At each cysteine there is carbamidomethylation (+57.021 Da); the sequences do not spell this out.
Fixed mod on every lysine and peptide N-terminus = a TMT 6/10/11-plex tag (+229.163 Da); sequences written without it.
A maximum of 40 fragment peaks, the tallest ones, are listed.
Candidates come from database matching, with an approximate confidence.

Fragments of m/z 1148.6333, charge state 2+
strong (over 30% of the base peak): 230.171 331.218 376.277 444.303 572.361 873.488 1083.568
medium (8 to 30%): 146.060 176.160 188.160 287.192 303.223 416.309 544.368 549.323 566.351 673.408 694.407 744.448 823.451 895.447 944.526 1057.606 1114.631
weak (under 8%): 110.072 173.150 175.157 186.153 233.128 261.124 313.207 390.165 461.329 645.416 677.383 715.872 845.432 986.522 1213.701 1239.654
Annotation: y1 +K at 376.277; y2 +W[Trp->Kynurenin] at 566.351; y3 +Q at 694.407; y4 +E at 823.451; y5 +Y at 986.522; y6 +P at 1083.568; y8 +GV at 1239.654; b1 +T at 331.218; b2 +I at 444.303; b3 +Q at 572.361; b4 +T at 673.408; b5 +A at 744.448; b6 +E at 873.488; b7 +A at 944.526; b8 +L at 1057.606; b9 +G at 1114.631; b10 +V at 1213.701; y2-NH3 at 549.323; y3-NH3 at 677.383; a1 at 303.223; a2 at 416.309; a3 at 544.368; a4 at 645.416; int PY-CO at 233.128; int PY at 261.124; int PYE at 390.165; tag ion at 230.171
Interpretation: TIQTAEALGVPYEQW[Trp->Kynurenin]K (90%)
Elemental formula: C99[13C]8H168N22[15N]2O31 | Explained intensity: 85% | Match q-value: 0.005 | Order not fixed by the main ion series: none

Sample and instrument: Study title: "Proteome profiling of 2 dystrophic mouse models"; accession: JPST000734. Sample species: Mus musculus. Sample conditions: strain: C57BL/6 background; material: tibialis anterior muscle; health: mixed: healthy and Duchenne muscular dystrophy models; time: 16 weeks of age; multiplexed genotypes: wild type, mdx, mdx52 (3 mice each); fraction: IEF fraction 54. Digestion: trypsin. The instrument in this experiment was Q Exactive; ions were fragmented by HCD.